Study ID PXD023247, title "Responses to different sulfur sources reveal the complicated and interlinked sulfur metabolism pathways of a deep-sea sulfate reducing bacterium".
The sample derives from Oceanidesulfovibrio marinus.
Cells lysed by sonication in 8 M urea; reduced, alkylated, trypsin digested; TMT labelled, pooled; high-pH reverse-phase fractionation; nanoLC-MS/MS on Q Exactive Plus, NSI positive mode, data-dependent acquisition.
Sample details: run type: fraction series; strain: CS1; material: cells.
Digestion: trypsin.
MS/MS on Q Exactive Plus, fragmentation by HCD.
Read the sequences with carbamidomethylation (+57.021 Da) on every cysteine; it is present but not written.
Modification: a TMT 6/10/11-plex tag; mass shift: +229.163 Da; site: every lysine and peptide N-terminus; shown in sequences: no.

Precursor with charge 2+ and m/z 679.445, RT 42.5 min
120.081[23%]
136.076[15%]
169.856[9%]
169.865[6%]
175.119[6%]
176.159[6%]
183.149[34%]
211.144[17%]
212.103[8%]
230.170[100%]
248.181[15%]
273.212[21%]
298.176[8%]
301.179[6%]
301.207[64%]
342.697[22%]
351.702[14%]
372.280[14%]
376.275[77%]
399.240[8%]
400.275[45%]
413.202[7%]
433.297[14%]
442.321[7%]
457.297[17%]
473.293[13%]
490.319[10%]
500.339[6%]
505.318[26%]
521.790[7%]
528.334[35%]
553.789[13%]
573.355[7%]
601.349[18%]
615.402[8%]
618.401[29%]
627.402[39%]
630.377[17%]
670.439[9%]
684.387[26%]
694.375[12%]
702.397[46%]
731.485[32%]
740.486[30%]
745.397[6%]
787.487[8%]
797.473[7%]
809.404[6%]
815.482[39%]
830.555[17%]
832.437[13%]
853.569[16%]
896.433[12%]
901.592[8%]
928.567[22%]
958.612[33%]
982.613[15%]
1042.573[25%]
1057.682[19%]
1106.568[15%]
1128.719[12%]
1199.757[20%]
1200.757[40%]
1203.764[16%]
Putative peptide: AVGAVLLEK
Certainty: 0.99
Modifications: only the fixed ones
Theoretical neutral mass: 1356.8746 Da
Matched intensity: 50%
Bond coverage: 8 of 8
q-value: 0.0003
Observed mass: 1356.875 Da
Order taken from the database: none
Fragment assignments:
mz,ion
376.275,y1
505.318,y2
618.401,y3
731.485,y4
830.555,y5
901.592,y6
958.612,y7
1057.682,y8
301.207,b1
400.275,b2
457.297,b3
528.334,b4
627.402,b5
740.486,b6
853.569,b7
982.613,b8
273.212,a1
372.280,a2
500.339,a4
670.439,parent-H2O^2+
230.170,intact tag
Probable second peptide in the scan: GSVQTIIPLSDGGGM[+15.9949]K (3+), giving b3 473.293, b4 601.349, y5 694.375, b5 702.397, y6 809.404, b6 815.482, y7 896.433, b7 928.567, y9 1106.568